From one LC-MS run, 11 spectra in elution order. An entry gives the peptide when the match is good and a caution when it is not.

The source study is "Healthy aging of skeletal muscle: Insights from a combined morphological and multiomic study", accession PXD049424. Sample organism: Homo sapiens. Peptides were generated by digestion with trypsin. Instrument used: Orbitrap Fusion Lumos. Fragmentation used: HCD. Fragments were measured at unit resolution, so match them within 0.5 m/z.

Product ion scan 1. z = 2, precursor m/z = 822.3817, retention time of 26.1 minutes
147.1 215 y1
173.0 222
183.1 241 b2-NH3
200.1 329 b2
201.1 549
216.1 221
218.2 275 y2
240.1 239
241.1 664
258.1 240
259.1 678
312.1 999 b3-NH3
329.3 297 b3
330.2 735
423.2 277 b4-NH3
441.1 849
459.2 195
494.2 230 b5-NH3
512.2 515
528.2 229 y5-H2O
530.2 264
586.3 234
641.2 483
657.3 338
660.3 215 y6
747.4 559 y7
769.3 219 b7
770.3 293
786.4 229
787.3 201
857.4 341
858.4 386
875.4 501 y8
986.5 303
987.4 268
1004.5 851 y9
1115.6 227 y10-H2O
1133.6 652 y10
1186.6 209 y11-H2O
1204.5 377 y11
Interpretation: QAEE(-18.01)AEEQSNTNLAK, probability 60% or QAEEAE(-18.01)EQSNTNLAK, probability 15% or QAEEAEE(-18.01)QSNTNLAK, probability 15%

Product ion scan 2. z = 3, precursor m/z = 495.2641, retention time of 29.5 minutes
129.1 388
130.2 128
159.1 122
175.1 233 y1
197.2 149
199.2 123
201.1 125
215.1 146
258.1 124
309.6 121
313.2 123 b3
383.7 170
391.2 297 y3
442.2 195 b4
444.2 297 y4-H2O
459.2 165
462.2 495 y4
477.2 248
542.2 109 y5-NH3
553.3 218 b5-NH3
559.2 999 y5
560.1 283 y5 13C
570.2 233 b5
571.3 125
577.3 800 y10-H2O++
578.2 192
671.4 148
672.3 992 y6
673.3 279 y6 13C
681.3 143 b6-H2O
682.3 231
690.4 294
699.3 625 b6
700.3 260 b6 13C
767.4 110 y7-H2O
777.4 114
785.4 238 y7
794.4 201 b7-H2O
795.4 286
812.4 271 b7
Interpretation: KIAEQELLD(-18.01)ASER, probability 85%

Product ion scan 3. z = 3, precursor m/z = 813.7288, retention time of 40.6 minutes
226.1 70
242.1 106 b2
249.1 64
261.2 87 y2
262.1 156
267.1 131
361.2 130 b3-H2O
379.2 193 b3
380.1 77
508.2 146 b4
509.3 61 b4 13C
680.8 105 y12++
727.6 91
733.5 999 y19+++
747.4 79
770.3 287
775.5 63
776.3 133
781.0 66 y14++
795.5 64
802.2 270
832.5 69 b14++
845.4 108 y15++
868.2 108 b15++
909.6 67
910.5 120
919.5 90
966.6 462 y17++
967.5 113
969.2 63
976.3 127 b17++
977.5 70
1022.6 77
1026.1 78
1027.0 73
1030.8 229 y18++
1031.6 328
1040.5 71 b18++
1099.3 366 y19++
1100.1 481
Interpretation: LQHELEEAEERADIAESQ(+0.98)VNK, probability 40% or IQHELEEAEERADIAESQ(+0.98)VNK, probability 40% or LQHELEEAEERADIAESQVN(+0.98)K, probability 10%

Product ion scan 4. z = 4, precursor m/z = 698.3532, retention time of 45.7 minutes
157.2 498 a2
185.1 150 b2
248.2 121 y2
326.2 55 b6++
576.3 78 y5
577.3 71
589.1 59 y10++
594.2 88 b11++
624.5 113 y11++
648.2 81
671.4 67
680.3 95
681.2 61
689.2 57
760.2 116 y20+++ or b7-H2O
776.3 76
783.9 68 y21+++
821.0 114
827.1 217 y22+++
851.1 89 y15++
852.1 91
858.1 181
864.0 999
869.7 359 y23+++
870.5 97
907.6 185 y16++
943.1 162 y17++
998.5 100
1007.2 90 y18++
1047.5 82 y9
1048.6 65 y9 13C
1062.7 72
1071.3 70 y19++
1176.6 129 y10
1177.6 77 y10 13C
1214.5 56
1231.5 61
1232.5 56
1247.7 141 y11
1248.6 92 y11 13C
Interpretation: ALQEAHQQALD(-18.01)DLQAEEDKVNTLTK, probability 55% or ALQEAHQQALDD(-18.01)LQAEEDKVNTLTK, probability 30%

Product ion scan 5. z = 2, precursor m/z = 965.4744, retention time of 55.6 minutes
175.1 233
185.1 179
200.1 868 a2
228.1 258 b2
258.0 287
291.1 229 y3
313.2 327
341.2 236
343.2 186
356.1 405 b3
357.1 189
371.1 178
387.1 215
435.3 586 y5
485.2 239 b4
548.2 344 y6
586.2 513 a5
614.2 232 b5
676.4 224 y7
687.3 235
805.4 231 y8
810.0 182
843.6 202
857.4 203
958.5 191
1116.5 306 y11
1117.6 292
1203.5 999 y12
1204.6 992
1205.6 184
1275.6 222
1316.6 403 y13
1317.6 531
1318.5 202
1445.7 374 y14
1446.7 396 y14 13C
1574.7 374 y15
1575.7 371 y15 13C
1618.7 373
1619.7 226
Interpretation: NLQEEISD(-18.01)LTEQLGSSGK, probability 55% or NLQEEISDLT(-18.01)EQLGSSGK, probability 25% or NLQEEIS(-18.01)DLTEQLGSSGK, probability 5%

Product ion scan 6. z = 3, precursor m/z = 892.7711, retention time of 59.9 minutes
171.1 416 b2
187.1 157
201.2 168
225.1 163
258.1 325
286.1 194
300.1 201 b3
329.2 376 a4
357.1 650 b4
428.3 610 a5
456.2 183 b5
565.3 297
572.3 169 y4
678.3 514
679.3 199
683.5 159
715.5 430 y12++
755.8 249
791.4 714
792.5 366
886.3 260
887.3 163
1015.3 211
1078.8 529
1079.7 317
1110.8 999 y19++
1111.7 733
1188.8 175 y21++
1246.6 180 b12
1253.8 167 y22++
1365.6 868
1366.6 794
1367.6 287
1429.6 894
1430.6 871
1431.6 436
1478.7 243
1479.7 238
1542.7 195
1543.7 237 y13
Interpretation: VAEGVPTTQHLLP(+15.99)GLMEGQ(+0.98)EYSFR, probability 40% or VAEGVPTTQ(+0.98)HLLPGLM(+15.99)EGQEYSFR, probability 20% or VAEGVPTTQHLLPGLM(+15.99)EGQ(+0.98)EYSFR, probability 10% or VAEGVPTTQHLLPGLM(+15.99)EGQEYSFR via the M+1 peak, probability 10%

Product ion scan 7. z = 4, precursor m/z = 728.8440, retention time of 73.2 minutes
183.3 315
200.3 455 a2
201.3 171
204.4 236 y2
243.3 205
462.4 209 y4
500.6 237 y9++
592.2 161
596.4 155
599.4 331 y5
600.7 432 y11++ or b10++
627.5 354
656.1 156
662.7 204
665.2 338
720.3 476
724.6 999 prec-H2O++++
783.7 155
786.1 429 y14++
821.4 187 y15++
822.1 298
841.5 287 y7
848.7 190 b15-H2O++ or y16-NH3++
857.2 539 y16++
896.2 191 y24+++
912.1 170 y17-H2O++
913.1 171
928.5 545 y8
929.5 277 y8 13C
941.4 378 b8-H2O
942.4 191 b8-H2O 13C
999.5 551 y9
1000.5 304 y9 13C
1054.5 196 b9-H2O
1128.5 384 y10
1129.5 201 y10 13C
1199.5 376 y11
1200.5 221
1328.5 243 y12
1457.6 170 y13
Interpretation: QVEQ(+0.98)EKSELQAALEEAEASLEHEEGK, probability 40% or Q(+0.98)VEQEKSELQAALEEAEASLEHEEGK, probability 35% or QVEQEKSELQ(+0.98)AALEEAEASLEHEEGK, probability 10%

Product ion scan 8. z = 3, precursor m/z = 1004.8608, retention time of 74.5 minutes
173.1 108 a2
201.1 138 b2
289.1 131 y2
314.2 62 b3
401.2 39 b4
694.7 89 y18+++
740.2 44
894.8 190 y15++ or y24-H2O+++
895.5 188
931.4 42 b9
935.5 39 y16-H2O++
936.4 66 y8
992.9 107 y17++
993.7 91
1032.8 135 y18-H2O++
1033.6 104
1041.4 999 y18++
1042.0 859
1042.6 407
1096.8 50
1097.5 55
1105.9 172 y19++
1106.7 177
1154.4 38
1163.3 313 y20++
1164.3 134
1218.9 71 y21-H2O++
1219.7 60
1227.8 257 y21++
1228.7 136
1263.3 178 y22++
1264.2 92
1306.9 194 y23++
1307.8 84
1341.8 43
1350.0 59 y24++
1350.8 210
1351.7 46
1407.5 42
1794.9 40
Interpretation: SLLSSAENEPPVPLVSNWRPPQPIN(+0.98)NR, probability 60% or SLLSSAENEPPVPLVSNWRPPQ(+0.98)PINNR, probability 20% or SLLSSAENEPPVPLVSNWRPPQPINN(+0.98)R, probability 5%

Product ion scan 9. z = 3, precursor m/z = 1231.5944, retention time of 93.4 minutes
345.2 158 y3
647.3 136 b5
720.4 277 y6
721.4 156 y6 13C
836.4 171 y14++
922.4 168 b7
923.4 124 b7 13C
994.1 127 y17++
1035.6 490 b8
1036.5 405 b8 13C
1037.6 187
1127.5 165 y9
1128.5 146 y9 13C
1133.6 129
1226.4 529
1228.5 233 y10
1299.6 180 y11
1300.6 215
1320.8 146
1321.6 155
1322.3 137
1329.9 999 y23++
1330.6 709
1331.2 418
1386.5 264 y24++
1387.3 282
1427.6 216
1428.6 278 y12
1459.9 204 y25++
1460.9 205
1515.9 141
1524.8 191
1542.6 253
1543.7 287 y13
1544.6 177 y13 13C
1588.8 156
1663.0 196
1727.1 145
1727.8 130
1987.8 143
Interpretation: KIEFEQFLPMMQAISNNKDQ(+0.98)ATYEDFVEGLR, probability 35% or KIEFEQFLPMMQAISN(+0.98)NKDQATYEDFVEGLR, probability 25% or KIEFEQFLPMMQAISNN(+0.98)KDQATYEDFVEGLR, probability 20%

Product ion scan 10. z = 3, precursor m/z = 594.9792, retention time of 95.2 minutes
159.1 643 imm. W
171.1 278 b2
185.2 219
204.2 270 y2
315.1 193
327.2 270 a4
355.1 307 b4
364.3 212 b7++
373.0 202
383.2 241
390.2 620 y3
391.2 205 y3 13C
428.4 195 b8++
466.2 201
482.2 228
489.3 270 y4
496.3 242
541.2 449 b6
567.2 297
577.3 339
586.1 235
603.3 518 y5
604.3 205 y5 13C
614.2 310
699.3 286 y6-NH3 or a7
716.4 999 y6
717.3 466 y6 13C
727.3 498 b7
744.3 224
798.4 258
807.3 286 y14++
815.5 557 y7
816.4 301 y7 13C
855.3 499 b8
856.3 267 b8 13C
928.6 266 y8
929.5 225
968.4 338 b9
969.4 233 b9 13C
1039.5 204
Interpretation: GLSD(-18.01)GEWQLVLNVWGK, probability 55% or GLS(-18.01)DGEWQLVLNVWGK, probability 20% or GLSDGE(-18.01)WQLVLNVWGK, probability 15%

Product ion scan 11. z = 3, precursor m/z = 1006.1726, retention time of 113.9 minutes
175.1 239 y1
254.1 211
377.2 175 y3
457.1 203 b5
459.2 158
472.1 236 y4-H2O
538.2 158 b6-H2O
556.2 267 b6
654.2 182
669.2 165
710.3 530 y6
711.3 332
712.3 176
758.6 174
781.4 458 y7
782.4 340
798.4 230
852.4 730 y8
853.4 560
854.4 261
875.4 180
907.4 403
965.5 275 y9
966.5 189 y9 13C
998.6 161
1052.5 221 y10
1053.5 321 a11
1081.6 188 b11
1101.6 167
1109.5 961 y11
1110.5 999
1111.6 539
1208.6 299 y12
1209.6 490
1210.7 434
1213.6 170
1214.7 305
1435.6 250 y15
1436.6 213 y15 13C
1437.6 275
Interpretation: GQSALVGSSYMSALEVGGLVGSIAAGYLSDR via the M+1 peak, probability 80%